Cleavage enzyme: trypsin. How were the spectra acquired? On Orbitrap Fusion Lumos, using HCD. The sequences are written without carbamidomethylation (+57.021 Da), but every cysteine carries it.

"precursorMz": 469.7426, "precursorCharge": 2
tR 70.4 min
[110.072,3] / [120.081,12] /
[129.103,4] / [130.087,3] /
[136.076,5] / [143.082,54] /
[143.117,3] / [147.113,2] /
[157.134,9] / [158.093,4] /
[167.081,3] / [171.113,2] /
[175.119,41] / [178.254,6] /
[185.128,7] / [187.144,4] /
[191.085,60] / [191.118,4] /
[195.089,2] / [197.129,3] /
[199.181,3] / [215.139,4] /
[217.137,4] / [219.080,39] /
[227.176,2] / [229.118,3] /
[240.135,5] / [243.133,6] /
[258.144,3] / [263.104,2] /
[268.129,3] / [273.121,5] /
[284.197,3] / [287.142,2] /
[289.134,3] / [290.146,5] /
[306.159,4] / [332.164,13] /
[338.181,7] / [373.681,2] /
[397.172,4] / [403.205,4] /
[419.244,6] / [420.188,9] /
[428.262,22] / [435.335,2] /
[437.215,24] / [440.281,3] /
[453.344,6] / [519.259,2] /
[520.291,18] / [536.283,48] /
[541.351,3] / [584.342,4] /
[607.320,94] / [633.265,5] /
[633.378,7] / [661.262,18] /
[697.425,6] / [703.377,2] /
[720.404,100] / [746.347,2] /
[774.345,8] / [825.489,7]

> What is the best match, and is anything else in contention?
SMLAVFDR
Confidence: very strong

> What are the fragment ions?
120.081,imm. F
143.117,internal AV-CO
157.134,internal LA-CO
158.093,y1-NH3
171.113,internal AV
175.119,y1
185.128,internal LA
191.085,a2
219.080,b2
263.104,internal FD
273.121,y2-NH3
284.197,internal LAV
290.146,y2
332.164,b3
403.205,b4
420.188,y3-NH3
437.215,y3
519.259,y4-NH3
536.283,y4
607.320,y5
703.377,y6-NH3
720.404,y6
Apparently also in the isolation window: MDREEILTLMR/3 at m/z 469.58, with y2 306.159, y3 419.244, y4 520.291, y5 633.378, b5 661.262, b6 774.345